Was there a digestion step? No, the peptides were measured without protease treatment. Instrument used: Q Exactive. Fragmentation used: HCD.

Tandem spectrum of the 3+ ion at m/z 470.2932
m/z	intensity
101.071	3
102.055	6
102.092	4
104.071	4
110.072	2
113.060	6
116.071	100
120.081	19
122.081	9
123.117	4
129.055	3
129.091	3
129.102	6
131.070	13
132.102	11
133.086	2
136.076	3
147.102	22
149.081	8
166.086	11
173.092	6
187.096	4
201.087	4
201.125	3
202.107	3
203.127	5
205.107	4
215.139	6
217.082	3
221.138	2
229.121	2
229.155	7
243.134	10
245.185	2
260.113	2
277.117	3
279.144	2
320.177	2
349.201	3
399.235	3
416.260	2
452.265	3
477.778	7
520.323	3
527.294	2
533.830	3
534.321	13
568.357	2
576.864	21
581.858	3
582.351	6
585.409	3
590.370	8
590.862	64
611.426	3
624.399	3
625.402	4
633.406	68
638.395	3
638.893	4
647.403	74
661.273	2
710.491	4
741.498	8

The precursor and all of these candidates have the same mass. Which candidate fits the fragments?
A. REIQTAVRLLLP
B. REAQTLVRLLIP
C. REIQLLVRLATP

Candidate A, REIQTAVRLLLP. Per candidate, the matched b and y ions number 10 for A, 8 for B and 4 for C.

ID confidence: 99%
Fragment ions: 101.071 is imm. Q, 102.055 is imm. E, 116.071 is y1, 173.092 is int TA, 215.139 is int EI-CO, 229.155 is y2, 243.134 is int EI, 399.235 is b3, 477.778 is b8^2, 527.294 is b4, 534.321 is b9^2, 581.858 is b10-H2O^2, 582.351 is b10-NH3^2, 590.862 is b10^2, 611.426 is y5, 638.395 is b11-H2O^2, 638.893 is b11-NH3^2, 647.403 is b11^2, 710.491 is y6